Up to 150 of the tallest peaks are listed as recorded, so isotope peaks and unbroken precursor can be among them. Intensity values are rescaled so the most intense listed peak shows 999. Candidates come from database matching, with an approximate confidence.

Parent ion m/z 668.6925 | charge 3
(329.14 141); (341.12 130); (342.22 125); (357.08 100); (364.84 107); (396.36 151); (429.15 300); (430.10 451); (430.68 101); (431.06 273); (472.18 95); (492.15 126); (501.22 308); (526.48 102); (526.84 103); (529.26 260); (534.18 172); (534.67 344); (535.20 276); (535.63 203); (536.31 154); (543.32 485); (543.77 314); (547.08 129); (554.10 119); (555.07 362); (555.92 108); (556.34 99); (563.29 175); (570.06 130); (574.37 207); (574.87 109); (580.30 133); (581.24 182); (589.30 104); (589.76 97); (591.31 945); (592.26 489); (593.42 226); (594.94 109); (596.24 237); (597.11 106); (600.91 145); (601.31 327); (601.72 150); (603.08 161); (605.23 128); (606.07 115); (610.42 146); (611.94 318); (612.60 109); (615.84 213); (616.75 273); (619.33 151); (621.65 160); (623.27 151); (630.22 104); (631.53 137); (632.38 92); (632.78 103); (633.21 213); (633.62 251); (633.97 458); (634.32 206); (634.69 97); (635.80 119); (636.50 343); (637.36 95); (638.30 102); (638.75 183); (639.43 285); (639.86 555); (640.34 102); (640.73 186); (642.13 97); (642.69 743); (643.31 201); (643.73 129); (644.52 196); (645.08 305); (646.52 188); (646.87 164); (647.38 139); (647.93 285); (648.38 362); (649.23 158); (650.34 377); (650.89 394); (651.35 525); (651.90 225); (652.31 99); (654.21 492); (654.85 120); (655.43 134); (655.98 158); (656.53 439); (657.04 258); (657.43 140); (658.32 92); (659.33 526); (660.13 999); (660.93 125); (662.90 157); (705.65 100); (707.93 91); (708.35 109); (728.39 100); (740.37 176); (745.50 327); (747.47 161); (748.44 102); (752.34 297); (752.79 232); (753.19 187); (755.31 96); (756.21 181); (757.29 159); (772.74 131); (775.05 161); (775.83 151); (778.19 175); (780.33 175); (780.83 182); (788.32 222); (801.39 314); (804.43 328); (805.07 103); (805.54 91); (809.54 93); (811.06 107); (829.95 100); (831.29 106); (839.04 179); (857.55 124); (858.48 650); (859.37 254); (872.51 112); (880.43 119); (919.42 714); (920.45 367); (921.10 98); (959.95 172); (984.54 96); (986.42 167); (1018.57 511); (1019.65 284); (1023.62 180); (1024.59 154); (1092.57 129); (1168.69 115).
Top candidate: RGDYVPGLKVDGMDALAVK
Confidence in the match: 0.99
Modified residues: none; Precursor mass error: +2.3 ppm; Explained intensity: 23%; Bonds covered: 11 of 18; Observed mass: 2003.056 Da; Stretches of unproven order: R1-D3, M13-D14, A15-K19
What each peak is:
501.22: y(5)
747.47: y(7)
804.43: y(8)
919.42: y(9)
1018.57: y(10)
659.33: y(13)(2+)
329.14: b(3)
492.15: b(4)
591.31: b(5)
745.50: b(7)
858.48: b(8)
543.32: b(10)(2+)
601.31: b(11)(2+)
752.34: b(14)(2+)
728.39: b(7)-17
592.26: b(5) isotope
748.44: y(7) isotope
859.37: b(8) isotope
920.45: y(9) isotope
1019.65: y(10) isotope

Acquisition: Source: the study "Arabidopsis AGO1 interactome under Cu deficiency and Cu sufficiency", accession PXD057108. The sample originates from Arabidopsis thaliana. The sample: strain: Col-0; material: seedlings; time: 12 days growth; extract: Strep-Tactin affinity purification of TST-AGO1 complexes. Proteins were digested with trypsin. Mass spectrometer Orbitrap Fusion, fragmentation CID. Expect fragment mass errors of up to 0.5 m/z.